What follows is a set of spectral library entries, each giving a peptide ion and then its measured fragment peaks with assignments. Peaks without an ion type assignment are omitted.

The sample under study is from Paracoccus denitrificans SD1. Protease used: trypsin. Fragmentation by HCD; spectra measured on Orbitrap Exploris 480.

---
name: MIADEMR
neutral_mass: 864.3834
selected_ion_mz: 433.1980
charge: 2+
data:
  86.097: 73  # imm(L/I)
  102.055: 4  # imm(E)
  104.053: 40  # imm(M)
  112.087: 4  # imm(R-NH3)
  158.093: 5  # y1-NH3
  175.119: 20  # y1
  217.137: 100  # a2
  245.132: 13  # b2
  306.159: 10  # y2
  435.202: 15  # y3
  550.227: 8  # y4
  621.266: 70  # y5
  734.348: 12  # y6
ID confidence: 0.99

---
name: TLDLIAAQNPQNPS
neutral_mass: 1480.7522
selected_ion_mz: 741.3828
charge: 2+
data:
  185.128: 5  # int(IA)
  187.144: 21  # a2
  197.129: 4  # b2-H2O
  201.124: 5  # int(LD-CO)
  203.103: 100  # y2
  212.103: 5  # int(NP)
  215.139: 18  # b2
  226.118: 10  # int(PQ)
  229.118: 10  # int(LD)
  243.109: 5  # int(QN)
  299.135: 4  # y3-H2O
  300.118: 5  # y3-NH3
  317.145: 17  # y3
  330.166: 49  # b3
  340.161: 37  # int(QNP)
  342.203: 7  # int(LDL)
  385.181: 5  # int(AAQN)
  415.254: 11  # a4
  425.241: 8  # b4-H2O
  443.250: 31  # b4
  454.204: 10  # int(NPQN)
  528.342: 6  # a5
  538.325: 7  # b5-H2O
  542.256: 25  # y5
  556.335: 8  # b5
  609.366: 5  # b6-H2O
  627.369: 7  # b6
  656.300: 7  # y6
  680.394: 4  # b7-H2O
  698.407: 6  # b7
  826.464: 6  # b8
  923.479: 4  # b9-NH3
  940.509: 7  # b9
ID confidence: 0.99

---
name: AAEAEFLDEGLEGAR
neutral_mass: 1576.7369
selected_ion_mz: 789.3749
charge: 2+
data:
  115.087: 21  # a2
  120.081: 17  # imm(F)
  143.081: 50  # b2
  143.118: 4  # int(GL-CO)
  171.113: 4  # int(GL)
  173.092: 8  # int(AE-CO)
  175.119: 18  # y1
  183.077: 6  # int(AE-H2O)
  201.087: 38  # int(AE)
  244.129: 4  # a3
  246.156: 4  # y2
  254.114: 3  # b3-H2O
  272.124: 61  # b3
  303.177: 21  # y3
  312.119: 9  # int(EAE-H2O)
  315.167: 5  # a4
  330.128: 8  # int(EAE)
  343.161: 25  # b4
  348.155: 10  # int(AEF)
  401.166: 10  # int(AEAE)
  432.221: 11  # y4
  444.210: 6  # a5
  454.192: 4  # b5-H2O
  472.203: 16  # b5
  477.199: 4  # int(EAEF)
  545.307: 7  # y5
  591.278: 6  # a6
  602.327: 34  # y6
  619.272: 11  # b6
  713.356: 6  # y7-H2O
  731.368: 40  # y7
  829.376: 4  # b8-H2O
  846.394: 88  # y8
  941.473: 4  # y9-H2O
  959.478: 77  # y9
  1106.547: 100  # y10
  1217.578: 8  # y11-H2O
  1235.591: 49  # y11
  1306.629: 35  # y12
  1435.675: 5  # y13
ID confidence: 0.99